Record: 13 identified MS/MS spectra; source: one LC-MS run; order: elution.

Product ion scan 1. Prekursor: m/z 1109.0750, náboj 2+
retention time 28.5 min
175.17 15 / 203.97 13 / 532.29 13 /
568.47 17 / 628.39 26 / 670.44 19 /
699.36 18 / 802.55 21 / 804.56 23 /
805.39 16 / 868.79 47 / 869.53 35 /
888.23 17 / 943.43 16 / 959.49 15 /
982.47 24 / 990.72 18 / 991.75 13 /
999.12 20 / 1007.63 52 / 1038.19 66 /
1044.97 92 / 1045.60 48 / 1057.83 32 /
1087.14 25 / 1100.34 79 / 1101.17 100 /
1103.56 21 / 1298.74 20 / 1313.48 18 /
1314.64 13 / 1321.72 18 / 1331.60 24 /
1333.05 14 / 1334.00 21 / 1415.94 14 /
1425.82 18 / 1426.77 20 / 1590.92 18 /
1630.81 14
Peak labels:
203.97 y2
670.44 b6
869.53 b8-17
888.23 y9
943.43 b9
1007.63 b19^2
1100.34 prec-18^2
1331.60 y13
Suggested sequence: RATVLESEGTRESAINVAEGK (0.90)
Formula: C91H157N29O35; Protein: Stomatin-like protein 2, mitochondrial (STOML2, Q9UJZ1); Order not shown by the fragments: R1-E6, S7-E8, T10-E12, S13-E19, G20-K21

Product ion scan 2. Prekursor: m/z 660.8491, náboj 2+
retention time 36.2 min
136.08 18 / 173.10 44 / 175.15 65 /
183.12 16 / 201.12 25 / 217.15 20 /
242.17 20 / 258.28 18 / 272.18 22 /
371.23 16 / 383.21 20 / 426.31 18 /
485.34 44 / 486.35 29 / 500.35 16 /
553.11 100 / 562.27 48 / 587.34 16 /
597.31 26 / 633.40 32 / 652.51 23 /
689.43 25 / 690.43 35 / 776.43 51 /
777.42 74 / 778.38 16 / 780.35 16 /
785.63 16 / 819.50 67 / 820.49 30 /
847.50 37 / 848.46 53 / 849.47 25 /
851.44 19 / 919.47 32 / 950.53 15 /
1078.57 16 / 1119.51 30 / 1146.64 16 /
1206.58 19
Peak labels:
175.15 y1
217.15 b2
553.11 y9^2
587.34 b5
847.50 b7
1146.64 b10
Suggested sequence: SEVRDLFVAER (0.98)
Formula: C57H93N17O19; Protein: Rho guanine nucleotide exchange factor 12 (ARHGEF12, Q9NZN5); Order not shown by the fragments: S1-E2, V3-D5, L6-F7, V8-E10

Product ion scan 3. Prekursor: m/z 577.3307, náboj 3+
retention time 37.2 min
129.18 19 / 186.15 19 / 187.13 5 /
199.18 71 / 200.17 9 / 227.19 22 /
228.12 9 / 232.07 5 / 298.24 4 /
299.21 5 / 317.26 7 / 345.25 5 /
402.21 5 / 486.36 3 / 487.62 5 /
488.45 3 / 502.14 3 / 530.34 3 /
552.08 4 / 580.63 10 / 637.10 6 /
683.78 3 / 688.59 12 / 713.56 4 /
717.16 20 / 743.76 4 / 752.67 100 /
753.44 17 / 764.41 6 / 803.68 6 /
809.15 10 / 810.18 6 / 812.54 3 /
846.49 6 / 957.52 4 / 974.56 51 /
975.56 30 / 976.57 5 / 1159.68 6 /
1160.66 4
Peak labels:
129.18 y1-18
199.18 a2
227.19 b2
298.24 b3
502.14 y14^3
552.08 y9^2
580.63 y10^2
637.10 y11^2
688.59 y12^2
717.16 y13^2
752.67 y14^2
764.41 y6
809.15 y15^2
957.52 y8-17
974.56 y8
975.56 y8 M+1
1159.68 y10
1160.66 y10 M+1
Suggested sequence: LIAGCIGKPLGEQFRK (0.90)
Protein: Exportin-5 (XPO5, Q9HAV4)

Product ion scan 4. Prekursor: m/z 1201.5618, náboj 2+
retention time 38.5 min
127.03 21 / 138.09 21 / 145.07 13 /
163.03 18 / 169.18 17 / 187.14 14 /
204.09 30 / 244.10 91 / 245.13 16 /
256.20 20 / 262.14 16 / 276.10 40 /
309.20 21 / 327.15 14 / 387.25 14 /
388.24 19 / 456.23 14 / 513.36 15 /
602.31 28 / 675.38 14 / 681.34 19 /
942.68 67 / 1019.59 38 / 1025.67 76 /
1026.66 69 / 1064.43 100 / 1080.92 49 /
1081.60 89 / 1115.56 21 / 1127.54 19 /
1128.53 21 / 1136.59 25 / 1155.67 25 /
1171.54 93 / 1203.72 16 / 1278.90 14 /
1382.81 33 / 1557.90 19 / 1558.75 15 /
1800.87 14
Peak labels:
244.10 y2
276.10 b2
456.23 y4
513.36 b5-18
602.31 b6
681.34 y6 or b7-18
1064.43 y21^2
1128.53 b22^2 or y22^2
1155.67 y11-17
1800.87 y17
Suggested sequence: FQPASAPAEDCISSSTEPKPDPK (0.90)
Protein: Cytoskeleton-associated protein 5 (CKAP5, Q14008)

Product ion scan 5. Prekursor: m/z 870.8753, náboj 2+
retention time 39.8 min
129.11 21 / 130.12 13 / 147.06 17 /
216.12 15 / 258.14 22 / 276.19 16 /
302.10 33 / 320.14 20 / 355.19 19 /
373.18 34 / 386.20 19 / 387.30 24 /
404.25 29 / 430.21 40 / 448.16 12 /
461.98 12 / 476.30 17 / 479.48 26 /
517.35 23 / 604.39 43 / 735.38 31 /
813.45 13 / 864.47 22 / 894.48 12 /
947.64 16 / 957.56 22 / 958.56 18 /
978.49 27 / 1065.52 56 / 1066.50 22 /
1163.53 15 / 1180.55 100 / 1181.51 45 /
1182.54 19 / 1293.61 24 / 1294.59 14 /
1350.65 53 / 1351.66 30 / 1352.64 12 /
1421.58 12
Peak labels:
129.11 y1-18
147.06 y1
258.14 y2-18
276.19 y2
302.10 b3-18
320.14 b3
373.18 b4-18
386.20 y3-18
387.30 y3-17
404.25 y3
430.21 b5-18
448.16 b5
517.35 y4
604.39 y5
735.38 y6
864.47 y7
978.49 y8
1065.52 y9
1066.50 y9 M+1
1163.53 y10-17
1180.55 y10
1181.51 y10 M+1
1293.61 y11
1294.59 y11 M+1
1350.65 y12
1351.66 y12 M+1
1421.58 y13
Suggested sequence: ECSAGLDSNEMSLQEK (0.90)
Protein: HEAT repeat-containing protein 3 (HEATR3, Q7Z4Q2)

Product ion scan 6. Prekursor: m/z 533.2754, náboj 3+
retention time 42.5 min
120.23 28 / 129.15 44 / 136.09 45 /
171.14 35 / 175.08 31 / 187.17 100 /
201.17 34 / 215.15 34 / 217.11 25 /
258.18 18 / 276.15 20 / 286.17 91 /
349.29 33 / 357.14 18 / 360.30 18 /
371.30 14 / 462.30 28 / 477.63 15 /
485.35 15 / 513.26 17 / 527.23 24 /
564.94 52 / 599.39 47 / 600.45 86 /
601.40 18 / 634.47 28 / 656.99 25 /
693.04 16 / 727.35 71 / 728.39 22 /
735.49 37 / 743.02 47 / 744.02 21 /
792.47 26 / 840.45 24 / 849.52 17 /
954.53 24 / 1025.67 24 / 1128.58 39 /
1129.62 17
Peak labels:
171.14 b2
175.08 y1
258.18 a3
286.17 b3
349.29 y3
462.30 y4
477.63 y8^2
513.26 y9^2
527.23 prec-18^3
564.94 y10^2
599.39 y5
600.45 y11^2
656.99 y12^2
727.35 y6
728.39 y6 M+1
743.02 y14^2
840.45 y7
954.53 y8
1025.67 y9
1128.58 y10
1129.62 y10 M+1
Suggested sequence: IGDLACANIQHLSSR (0.90)
Protein: FAST kinase domain-containing protein 5, mitochondrial (FASTKD5, Q7L8L6)

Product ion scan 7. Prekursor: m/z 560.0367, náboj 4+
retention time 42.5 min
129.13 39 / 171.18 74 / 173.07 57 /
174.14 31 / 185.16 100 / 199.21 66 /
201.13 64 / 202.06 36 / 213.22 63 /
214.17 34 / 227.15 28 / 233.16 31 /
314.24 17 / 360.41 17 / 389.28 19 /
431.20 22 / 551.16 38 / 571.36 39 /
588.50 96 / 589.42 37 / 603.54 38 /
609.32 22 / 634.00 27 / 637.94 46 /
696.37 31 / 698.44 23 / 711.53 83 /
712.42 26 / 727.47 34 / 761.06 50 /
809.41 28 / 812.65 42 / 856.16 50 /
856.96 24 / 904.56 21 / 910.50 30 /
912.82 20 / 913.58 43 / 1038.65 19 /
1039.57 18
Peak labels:
173.07 a2
201.13 b2
314.24 b3
360.41 y3
431.20 y4
571.36 y15^3
588.50 y10^2
609.32 y16^3
637.94 y11^2
696.37 y6
711.53 y12^2
761.06 y13^2
809.41 y7
812.65 y14^2
856.16 y15^2
910.50 y8
912.82 y16^2
1038.65 y9
Suggested sequence: EAIVNSCVFVHQTLHQANAR (0.90)
Protein: Cytoplasmic dynein 1 heavy chain 1 (DYNC1H1, Q14204)

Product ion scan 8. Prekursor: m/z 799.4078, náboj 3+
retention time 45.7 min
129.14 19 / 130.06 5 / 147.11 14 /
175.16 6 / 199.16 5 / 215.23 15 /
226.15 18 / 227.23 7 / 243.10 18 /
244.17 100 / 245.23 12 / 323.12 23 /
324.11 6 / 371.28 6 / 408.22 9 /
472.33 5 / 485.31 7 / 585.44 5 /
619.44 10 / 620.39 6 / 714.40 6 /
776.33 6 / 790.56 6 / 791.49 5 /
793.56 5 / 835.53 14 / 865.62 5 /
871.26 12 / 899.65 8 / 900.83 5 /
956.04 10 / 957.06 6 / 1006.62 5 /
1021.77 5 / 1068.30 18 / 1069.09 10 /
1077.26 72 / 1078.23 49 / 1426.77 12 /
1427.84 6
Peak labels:
129.14 y1-18
147.11 y1
215.23 a2
226.15 y2-18
243.10 b2
244.17 y2
408.22 y11-18^3
485.31 b4
585.44 a5
793.56 prec-18^3
835.53 y15^2
1077.26 b19^2
Suggested sequence: ELLEQNPGKFEELERAPGDPK (0.90)
Formula: C105H166N28O36; Protein: TBC1 domain family member 10B (TBC1D10B, Q4KMP7); Order not shown by the fragments: E1-L2, L3-E4, Q5-N6, P7-D19

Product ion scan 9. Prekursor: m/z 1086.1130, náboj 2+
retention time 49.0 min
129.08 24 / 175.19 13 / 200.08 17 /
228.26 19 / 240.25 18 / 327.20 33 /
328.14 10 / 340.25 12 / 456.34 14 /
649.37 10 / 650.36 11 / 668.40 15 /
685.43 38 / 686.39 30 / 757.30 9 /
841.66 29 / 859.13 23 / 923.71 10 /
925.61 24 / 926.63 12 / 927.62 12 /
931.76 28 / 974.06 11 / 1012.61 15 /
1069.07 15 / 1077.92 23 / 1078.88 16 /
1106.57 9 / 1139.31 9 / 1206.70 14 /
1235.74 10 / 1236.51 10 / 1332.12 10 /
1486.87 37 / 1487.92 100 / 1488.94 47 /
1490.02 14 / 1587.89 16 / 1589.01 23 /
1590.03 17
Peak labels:
175.19 y1
200.08 a2
228.26 b2
327.20 b3
456.34 b4
650.36 y5
668.40 b6-17
685.43 b6
1077.92 prec-17^2
1106.57 y10
1486.87 y14
1587.89 y15
Suggested sequence: NLVEKTPALVNAAVTYSKPR (0.90)
Formula: C97H163N27O29; Protein: ATP synthase F(0) complex subunit g, mitochondrial (ATP5MG, O75964); Order not shown by the fragments: N1-L2, P7-V10, N11-T15, Y16-P19

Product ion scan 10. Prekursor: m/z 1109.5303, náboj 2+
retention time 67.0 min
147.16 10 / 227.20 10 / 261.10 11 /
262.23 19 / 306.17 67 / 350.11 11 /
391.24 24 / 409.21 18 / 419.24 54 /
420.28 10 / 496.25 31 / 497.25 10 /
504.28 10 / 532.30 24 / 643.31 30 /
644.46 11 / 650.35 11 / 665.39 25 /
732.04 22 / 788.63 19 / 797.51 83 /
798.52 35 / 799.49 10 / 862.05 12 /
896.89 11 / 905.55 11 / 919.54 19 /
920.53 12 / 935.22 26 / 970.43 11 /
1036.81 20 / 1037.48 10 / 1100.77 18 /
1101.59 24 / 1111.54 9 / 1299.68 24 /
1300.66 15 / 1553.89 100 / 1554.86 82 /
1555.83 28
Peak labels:
147.16 y1
262.23 y2
350.11 b3
391.24 y3-18
409.21 y3
496.25 y4
497.25 y4 M+1
532.30 b5-18
643.31 y5
644.46 y5 M+1
650.35 b11^2
732.04 b12^2
788.63 b13^2
862.05 b14^2
905.55 b15^2
919.54 y7
920.53 y7 M+1
935.22 y15^2
1036.81 b17^2
1100.77 prec-18^2
1299.68 b11
1300.66 b11 M+1
Suggested sequence: YADLSHNRLNDYIFSFDK (0.90)
Formula: C101H144N26O31; Protein: Arginine--tRNA ligase, cytoplasmic (RARS1, P54136); Order not shown by the fragments: Y1-D3, L4-D11

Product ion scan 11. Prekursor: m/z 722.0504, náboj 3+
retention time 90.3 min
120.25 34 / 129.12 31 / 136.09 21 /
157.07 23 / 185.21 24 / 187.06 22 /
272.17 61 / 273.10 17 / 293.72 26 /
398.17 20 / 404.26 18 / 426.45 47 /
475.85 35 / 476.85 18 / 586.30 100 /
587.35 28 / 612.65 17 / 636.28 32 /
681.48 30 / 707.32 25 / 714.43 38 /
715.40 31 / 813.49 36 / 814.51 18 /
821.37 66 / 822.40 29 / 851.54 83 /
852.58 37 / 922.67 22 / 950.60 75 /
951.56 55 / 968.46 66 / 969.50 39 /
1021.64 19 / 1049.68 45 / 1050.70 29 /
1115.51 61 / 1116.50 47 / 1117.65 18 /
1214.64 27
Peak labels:
120.25 imm(F)
129.12 a1
136.09 b2^2
157.07 y1-18
398.17 b7^2
404.26 y4
426.45 b8^2
475.85 b9^2
636.28 y6
681.48 b6
707.32 y7
821.37 y8
822.40 y8 M+1
851.54 b8
852.58 b8 M+1
922.67 a9
950.60 b9
951.56 b9 M+1
968.46 y9
969.50 y9 M+1
1021.64 a10
1049.68 b10
1050.70 b10 M+1
1115.51 y10
1116.50 y10 M+1
1214.64 y11
Suggested sequence: RLISPNLGVVFFNACEAASR (0.90)
Protein: Microtubule-associated protein 1S (MAP1S, Q66K74)

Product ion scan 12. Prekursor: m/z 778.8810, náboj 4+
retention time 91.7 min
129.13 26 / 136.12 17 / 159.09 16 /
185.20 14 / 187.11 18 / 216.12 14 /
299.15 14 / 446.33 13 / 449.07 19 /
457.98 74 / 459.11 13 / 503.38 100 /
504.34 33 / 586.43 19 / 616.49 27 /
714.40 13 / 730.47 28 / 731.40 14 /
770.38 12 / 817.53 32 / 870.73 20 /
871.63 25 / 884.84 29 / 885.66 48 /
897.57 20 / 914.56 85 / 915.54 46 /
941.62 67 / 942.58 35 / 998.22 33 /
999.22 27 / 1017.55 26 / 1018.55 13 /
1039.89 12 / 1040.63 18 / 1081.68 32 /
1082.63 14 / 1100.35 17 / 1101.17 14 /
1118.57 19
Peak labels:
136.12 imm(Y)
159.09 imm(W)
216.12 b2
446.33 y4
457.98 y9^2
503.38 y5
504.34 y5 M+1
616.49 y6 or y12^2
730.47 y7
731.40 y7 M+1
770.38 b6
817.53 y8
884.84 b14^2
897.57 y9-17
914.56 y9
915.54 y9 M+1
941.62 b15^2
998.22 b16^2
1017.55 y10
1018.55 y10 M+1
1100.35 b18^2
1118.57 y11
Suggested sequence: SKDYEFMWNPHLGYILTCPSNLGTGLR (0.90)
Protein: Creatine kinase B-type (CKB, P12277)

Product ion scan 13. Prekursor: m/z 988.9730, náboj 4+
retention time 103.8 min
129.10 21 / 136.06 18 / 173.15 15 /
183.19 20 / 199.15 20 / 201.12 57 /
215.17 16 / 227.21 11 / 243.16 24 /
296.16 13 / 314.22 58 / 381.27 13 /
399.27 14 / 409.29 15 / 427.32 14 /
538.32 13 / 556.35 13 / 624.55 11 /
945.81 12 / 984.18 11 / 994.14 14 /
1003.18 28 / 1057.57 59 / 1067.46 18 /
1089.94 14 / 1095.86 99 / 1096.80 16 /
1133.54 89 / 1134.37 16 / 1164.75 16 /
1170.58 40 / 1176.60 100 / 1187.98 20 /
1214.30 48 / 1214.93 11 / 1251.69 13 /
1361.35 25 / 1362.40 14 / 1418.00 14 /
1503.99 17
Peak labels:
129.10 y1-18
136.06 imm(Y)
173.15 a2
183.19 b2-18
201.12 b2
296.16 b3-18
314.22 b3
399.27 a4
409.29 b4-18
427.32 b4
538.32 b5-18
556.35 b5
624.55 y10^2
945.81 y24^3 or b25^3
984.18 y25^3
1003.18 y26^3
1057.57 y27^3
1067.46 y18^2
1095.86 y28^3
1133.54 y29^3
1176.60 y30^3
1187.98 y20^2
1214.30 y31^3
1251.69 y32^3
1361.35 y23^2
1418.00 y24^2 or b25^2
1503.99 y26^2
Suggested sequence: EALIEIDYGDLCEDLKDAQAEEEIKQEMNTLQQK (0.90)
Protein: Structural maintenance of chromosomes protein 1A (SMC1A, Q14683)

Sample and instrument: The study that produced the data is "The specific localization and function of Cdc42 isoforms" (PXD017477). Taxonomy: Homo sapiens. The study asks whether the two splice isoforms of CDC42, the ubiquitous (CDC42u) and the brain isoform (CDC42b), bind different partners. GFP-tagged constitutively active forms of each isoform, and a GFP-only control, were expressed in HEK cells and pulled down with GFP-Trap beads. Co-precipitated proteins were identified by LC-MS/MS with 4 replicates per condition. The sample: strain: HEK; material: cell lysate; extract: GFP-Trap immunoprecipitation, on-bead trypsin/LysC digest; time: 2 days after transfection. Cleavage enzyme: trypsin. Run on Orbitrap Fusion, fragmented with HCD. Low-resolution MS/MS; allow 0.5 m/z on fragment masses.